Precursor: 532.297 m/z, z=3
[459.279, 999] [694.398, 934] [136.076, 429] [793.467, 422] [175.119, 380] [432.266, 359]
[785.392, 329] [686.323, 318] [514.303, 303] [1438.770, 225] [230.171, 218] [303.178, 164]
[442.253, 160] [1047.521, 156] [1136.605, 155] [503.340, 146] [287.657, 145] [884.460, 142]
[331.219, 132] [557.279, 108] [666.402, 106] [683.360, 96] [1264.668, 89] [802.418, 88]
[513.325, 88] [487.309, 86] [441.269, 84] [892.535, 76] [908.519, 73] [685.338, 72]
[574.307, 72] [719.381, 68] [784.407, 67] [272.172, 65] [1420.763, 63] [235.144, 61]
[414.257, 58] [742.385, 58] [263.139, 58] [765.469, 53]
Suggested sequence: (+229.16)-TTVYVVEDQRR
Estimated probability: 0.99
Modifications: a TMT 6/10/11-plex tag on the N-terminus; Elemental formula: C66[13C]4H116N19[15N]O22; Monoisotopic mass: 1593.8678 Da; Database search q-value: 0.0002; From protein: Cysteine-rich and transmembrane domain-containing protein 1 (A0A8C0M9I3); Position in protein: 66-76; Precursor neutral mass: 1593.869 Da; Order not shown by the fragments: V3-Y4
Peaks accounted for: 136.08 [Imm-Y]; 175.12 [y1]; 230.17 [intact tag]; 235.14 [internal VY-CO]; 263.14 [internal VY]; 287.66 [y4^2]; 331.22 [b1]; 414.26 [b2-H2O]; 432.27 [b2]; 441.27 [y3-H2O]; 442.25 [y3-NH3]; 459.28 [y3]; 503.34 [a3]; 513.33 [b3-H2O]; 557.28 [y4-NH3]; 574.31 [y4]; 666.40 [a4]; 685.34 [y5-H2O]; 686.32 [y5-NH3]; 694.40 [b4]; 765.47 [a5]; 784.41 [y6-H2O]; 785.39 [y6-NH3]; 793.47 [b5]; 802.42 [y6]; 884.46 [y7-NH3]; 892.54 [b6]; 1047.52 [y8-NH3]; 1136.61 [b8]; 1264.67 [b9]; 1420.76 [b10]

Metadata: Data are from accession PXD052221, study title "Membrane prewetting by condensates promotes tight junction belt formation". The sample was prepared from Canis lupus familiaris. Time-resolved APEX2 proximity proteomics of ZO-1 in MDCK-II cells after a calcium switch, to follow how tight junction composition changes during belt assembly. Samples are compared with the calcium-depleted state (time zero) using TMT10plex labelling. Experimental condition: strain: MDCK-II. Digestion was done with trypsin. Tandem mass spectra were obtained on Orbitrap Fusion Lumos.